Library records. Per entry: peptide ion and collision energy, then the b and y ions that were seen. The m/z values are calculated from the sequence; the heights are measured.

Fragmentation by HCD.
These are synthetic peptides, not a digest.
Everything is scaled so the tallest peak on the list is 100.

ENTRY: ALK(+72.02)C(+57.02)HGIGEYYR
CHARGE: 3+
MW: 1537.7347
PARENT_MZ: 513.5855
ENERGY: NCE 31
| Product m/z | norm. int. (%) | annotation |
| :--- | :--- | :--- |
| 175.12 | 100 | y1+ |
| 185.13 | 19 | b2+ |
| 338.18 | 33 | y2+ |
| 370.18 | 5 | b6++ |
| 497.74 | 14 | y8++ |
| 501.25 | 11 | y3+ |
| 545.28 | 3 | b4+ |
| 577.76 | 4 | y9++ |
| 630.29 | 3 | y4+ |
| 687.31 | 21 | y5+ |
| 734.36 | 2 | y11++ |
| 800.39 | 3 | y6+ |
| 857.42 | 13 | y7+ |
| 994.47 | 9 | y8+ |
$$$$

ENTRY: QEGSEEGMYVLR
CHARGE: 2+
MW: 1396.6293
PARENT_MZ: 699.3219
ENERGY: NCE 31
| Product m/z | norm. int. (%) | annotation |
| :--- | :--- | :--- |
| 175.12 | 100 | y1+ |
| 258.11 | 25 | b2+ |
| 288.20 | 36 | y2+ |
| 369.70 | 2 | y6++ |
| 387.27 | 12 | y3+ |
| 402.16 | 7 | b4+ |
| 434.22 | 2 | y7++ |
| 531.20 | 1 | b5+ |
| 550.33 | 54 | y4+ |
| 681.38 | 45 | y5+ |
| 738.40 | 94 | y6+ |
| 867.44 | 52 | y7+ |
| 996.48 | 34 | y8+ |
| 1083.51 | 9 | y9+ |
| 1140.54 | 63 | y10+ |
| 1269.58 | 3 | y11+ |
$$$$

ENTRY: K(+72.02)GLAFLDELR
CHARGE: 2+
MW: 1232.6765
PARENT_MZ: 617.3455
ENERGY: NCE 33
| Product m/z | norm. int. (%) | annotation |
| :--- | :--- | :--- |
| 175.12 | 29 | y1+ |
| 258.14 | 60 | b2+ |
| 288.20 | 21 | y2+ |
| 371.23 | 85 | b3+ |
| 396.72 | 2 | y6++ |
| 417.25 | 22 | y3+ |
| 442.27 | 10 | b4+ |
| 517.29 | 2 | y9++ |
| 532.27 | 23 | y4+ |
| 589.33 | 2 | b5+ |
| 645.36 | 39 | y5+ |
| 792.43 | 96 | y6+ |
| 817.45 | 2 | b7+ |
| 863.46 | 100 | y7+ |
| 976.55 | 44 | y8+ |
| 1033.57 | 79 | y9+ |
$$$$

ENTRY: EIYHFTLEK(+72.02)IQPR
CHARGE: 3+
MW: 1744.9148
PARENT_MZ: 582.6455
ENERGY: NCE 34
| Product m/z | norm. int. (%) | annotation |
| :--- | :--- | :--- |
| 175.12 | 50 | y1+ |
| 243.13 | 7 | b2+ |
| 272.17 | 64 | y2+ |
| 357.22 | 7 | y5++ |
| 400.23 | 59 | y3+ |
| 513.31 | 100 | y4+ |
| 543.26 | 12 | b4+ |
| 670.87 | 3 | y10++ |
| 690.32 | 14 | b5+ |
| 713.43 | 60 | y5+ |
| 791.37 | 18 | b6+ |
| 842.47 | 35 | y6+ |
| 904.46 | 8 | b7+ |
| 955.56 | 7 | y7+ |
| 1033.50 | 21 | b8+ |
| 1056.60 | 5 | y8+ |
| 1203.67 | 9 | y9+ |
| 1233.61 | 6 | b9+ |
| 1346.70 | 2 | b10+ |
$$$$

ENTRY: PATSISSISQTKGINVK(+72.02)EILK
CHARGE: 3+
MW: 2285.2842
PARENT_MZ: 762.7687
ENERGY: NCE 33
| Product m/z | norm. int. (%) | annotation |
| :--- | :--- | :--- |
| 147.11 | 80 | y1+ |
| 169.10 | 13 | b2+ |
| 187.14 | 5 | y3++ |
| 260.20 | 51 | y2+ |
| 270.14 | 24 | b3+ |
| 357.18 | 17 | b4+ |
| 373.28 | 39 | y3+ |
| 470.26 | 6 | b5+ |
| 502.32 | 59 | y4+ |
| 686.38 | 12 | b14++ |
| 702.44 | 100 | y5+ |
$$$$

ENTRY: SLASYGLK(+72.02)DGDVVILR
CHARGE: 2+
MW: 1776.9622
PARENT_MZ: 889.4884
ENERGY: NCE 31
| Product m/z | norm. int. (%) | annotation |
| :--- | :--- | :--- |
| 175.12 | 100 | y1+ |
| 201.12 | 76 | b2+ |
| 272.16 | 50 | b3+ |
| 288.20 | 38 | y2+ |
| 359.19 | 16 | b4+ |
| 401.29 | 23 | y3+ |
| 500.36 | 10 | y4+ |
| 522.26 | 10 | b5+ |
| 532.77 | 3 | b10++ |
| 543.81 | 13 | y9++ |
| 579.28 | 6 | b6+ |
| 599.42 | 13 | y5+ |
| 600.35 | 4 | y10++ |
| 639.81 | 1 | b12++ |
| 689.35 | 2 | b13++ |
| 692.36 | 11 | b7+ |
| 714.45 | 3 | y6+ |
| 771.47 | 29 | y7+ |
| 886.50 | 33 | y8+ |
| 1086.62 | 50 | y9+ |
| 1199.70 | 26 | y10+ |
| 1256.72 | 51 | y11+ |
| 1377.69 | 6 | b13+ |
| 1419.78 | 17 | y12+ |
| 1506.82 | 16 | y13+ |
| 1577.85 | 1 | y14+ |
$$$$

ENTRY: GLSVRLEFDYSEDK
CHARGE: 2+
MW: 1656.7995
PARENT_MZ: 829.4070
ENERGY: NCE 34
| Product m/z | norm. int. (%) | annotation |
| :--- | :--- | :--- |
| 147.11 | 54 | y1+ |
| 171.11 | 13 | b2+ |
| 258.14 | 10 | b3+ |
| 262.14 | 100 | y2+ |
| 478.21 | 70 | y4+ |
| 1145.50 | 8 | y9+ |
| 1180.60 | 19 | b10+ |
| 1396.67 | 23 | b12+ |
| 1511.70 | 10 | b13+ |
$$$$

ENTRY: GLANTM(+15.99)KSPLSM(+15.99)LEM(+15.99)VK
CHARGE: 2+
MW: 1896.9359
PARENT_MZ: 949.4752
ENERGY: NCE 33
| Product m/z | norm. int. (%) | annotation |
| :--- | :--- | :--- |
| 147.11 | 100 | y1+ |
| 171.11 | 23 | b2+ |
| 242.15 | 32 | b3+ |
| 356.19 | 57 | b4+ |
| 457.24 | 50 | b5+ |
| 540.28 | 28 | y9++ |
| 604.28 | 45 | b6+ |
| 1294.67 | 41 | y11+ |
$$$$

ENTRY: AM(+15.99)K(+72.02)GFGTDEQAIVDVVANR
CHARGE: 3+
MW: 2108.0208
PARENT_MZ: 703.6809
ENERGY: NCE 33
| Product m/z | norm. int. (%) | annotation |
| :--- | :--- | :--- |
| 175.12 | 30 | y1+ |
| 219.08 | 5 | b2+ |
| 289.16 | 5 | y2+ |
| 360.20 | 21 | y3+ |
| 419.20 | 13 | b3+ |
| 448.69 | 4 | b8++ |
| 459.27 | 27 | y4+ |
| 476.22 | 12 | b4+ |
| 513.22 | 11 | b9++ |
| 558.34 | 43 | y5+ |
| 577.25 | 8 | b10++ |
| 612.76 | 10 | b11++ |
| 623.29 | 19 | b5+ |
| 673.36 | 74 | y6+ |
| 680.31 | 6 | b6+ |
| 772.43 | 100 | y7+ |
| 781.35 | 11 | b7+ |
| 885.52 | 44 | y8+ |
| 896.38 | 16 | b8+ |
| 956.55 | 34 | y9+ |
| 1025.42 | 5 | b9+ |
| 1084.61 | 6 | y10+ |
| 1153.48 | 6 | b10+ |
| 1224.52 | 13 | b11+ |
$$$$

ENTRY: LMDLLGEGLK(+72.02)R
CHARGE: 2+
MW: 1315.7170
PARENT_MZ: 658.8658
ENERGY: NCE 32
| Product m/z | norm. int. (%) | annotation |
| :--- | :--- | :--- |
| 175.12 | 14 | y1+ |
| 245.13 | 17 | b2+ |
| 360.16 | 67 | b3+ |
| 366.21 | 1 | y6++ |
| 375.24 | 4 | y2+ |
| 422.75 | 3 | y7++ |
| 473.24 | 17 | b4+ |
| 479.29 | 1 | y8++ |
| 488.32 | 2 | y3+ |
| 545.34 | 24 | y4+ |
| 586.33 | 1 | b5+ |
| 602.32 | 1 | y10++ |
| 674.38 | 13 | y5+ |
| 731.40 | 100 | y6+ |
| 772.39 | 1 | b7+ |
| 829.41 | 1 | b8+ |
| 844.49 | 40 | y7+ |
| 957.57 | 14 | y8+ |
| 1072.60 | 38 | y9+ |
| 1203.64 | 4 | y10+ |
$$$$

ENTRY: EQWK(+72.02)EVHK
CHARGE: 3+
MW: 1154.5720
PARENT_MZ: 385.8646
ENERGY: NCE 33
| Product m/z | norm. int. (%) | annotation |
| :--- | :--- | :--- |
| 142.59 | 6 | y2++ |
| 147.11 | 49 | y1+ |
| 192.12 | 8 | y3++ |
| 256.64 | 2 | y4++ |
| 258.11 | 9 | b2+ |
| 284.17 | 100 | y2+ |
| 356.70 | 40 | y5++ |
| 383.24 | 42 | y3+ |
| 444.19 | 10 | b3+ |
| 449.74 | 10 | y6++ |
| 512.28 | 61 | y4+ |
| 644.30 | 1 | b4+ |
| 712.40 | 60 | y5+ |
| 898.48 | 1 | y6+ |
$$$$

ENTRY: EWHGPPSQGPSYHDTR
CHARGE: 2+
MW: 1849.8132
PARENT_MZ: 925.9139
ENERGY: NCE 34
| Product m/z | norm. int. (%) | annotation |
| :--- | :--- | :--- |
| 175.12 | 30 | y1+ |
| 276.17 | 100 | y2+ |
| 391.19 | 8 | y3+ |
| 453.19 | 71 | b3+ |
| 510.21 | 23 | b4+ |
| 528.25 | 14 | y4+ |
| 622.79 | 8 | y11++ |
| 671.31 | 41 | y12++ |
| 691.32 | 4 | y5+ |
| 699.82 | 13 | y13++ |
| 768.35 | 33 | y14++ |
| 875.40 | 19 | y7+ |
| 932.42 | 37 | y8+ |
| 1147.51 | 13 | y10+ |
| 1244.57 | 42 | y11+ |
| 1323.58 | 5 | b12+ |
| 1341.62 | 69 | y12+ |
| 1398.64 | 89 | y13+ |
$$$$